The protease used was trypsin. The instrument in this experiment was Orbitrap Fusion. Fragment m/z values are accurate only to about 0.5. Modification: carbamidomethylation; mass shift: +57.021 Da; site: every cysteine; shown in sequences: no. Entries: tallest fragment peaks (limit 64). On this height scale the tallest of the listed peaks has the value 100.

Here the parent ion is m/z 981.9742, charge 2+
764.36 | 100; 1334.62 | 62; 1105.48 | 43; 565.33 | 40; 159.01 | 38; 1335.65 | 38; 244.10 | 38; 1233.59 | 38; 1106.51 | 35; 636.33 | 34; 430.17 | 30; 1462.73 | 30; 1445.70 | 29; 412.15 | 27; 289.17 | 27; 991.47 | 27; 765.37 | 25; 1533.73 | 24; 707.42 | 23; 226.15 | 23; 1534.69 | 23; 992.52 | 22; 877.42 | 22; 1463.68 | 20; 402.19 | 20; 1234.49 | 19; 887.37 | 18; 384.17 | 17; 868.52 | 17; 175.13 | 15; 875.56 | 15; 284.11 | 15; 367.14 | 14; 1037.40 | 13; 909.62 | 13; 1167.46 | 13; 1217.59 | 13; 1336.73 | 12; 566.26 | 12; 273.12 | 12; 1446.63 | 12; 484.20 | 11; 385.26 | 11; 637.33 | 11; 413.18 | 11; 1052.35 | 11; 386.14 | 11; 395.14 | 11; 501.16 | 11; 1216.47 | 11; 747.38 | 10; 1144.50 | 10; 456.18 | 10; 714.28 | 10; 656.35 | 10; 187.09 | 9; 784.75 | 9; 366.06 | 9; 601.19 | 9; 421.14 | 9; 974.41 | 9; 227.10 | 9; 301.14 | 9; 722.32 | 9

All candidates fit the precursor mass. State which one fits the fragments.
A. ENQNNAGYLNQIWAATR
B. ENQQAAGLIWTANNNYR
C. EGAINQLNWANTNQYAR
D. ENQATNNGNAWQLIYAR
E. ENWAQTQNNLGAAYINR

E, i.e. ENWAQTQNNLGAAYINR. Matches among the b and y ions: 2 for A, 4 for B, 2 for C, 2 for D and 17 for E.

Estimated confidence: 0.99
Peak identities: {"y_7": 764.36, "y_12": 1334.62, "y_10": 1105.48, "y_4": 565.33, "immonium W": 159.01, "y_12 13C": 1335.65, "b_2": 244.10, "y_11": 1233.59, "y_10 13C": 1106.51, "y_5": 636.33, "b_3": 430.17, "y_13": 1462.73, "y_13-17": 1445.70, "b_3-18": 412.15, "y_2": 289.17, "y_9": 991.47, "y_7 13C": 765.37, "y_14": 1533.73, "y_6": 707.42, "b_2-18": 226.15, "y_14 13C": 1534.69, "y_8": 877.42, "y_13 13C": 1463.68, "y_3 or a_3": 402.19, "y_11 13C": 1234.49, "y_3-18": 384.17, "y_1": 175.13, "y_4 13C": 566.26, "y_13-17 13C": 1446.63, "b_4-17": 484.20, "y_5 13C": 637.33, "b_4": 501.16, "y_7-17": 747.38, "a_5": 601.19}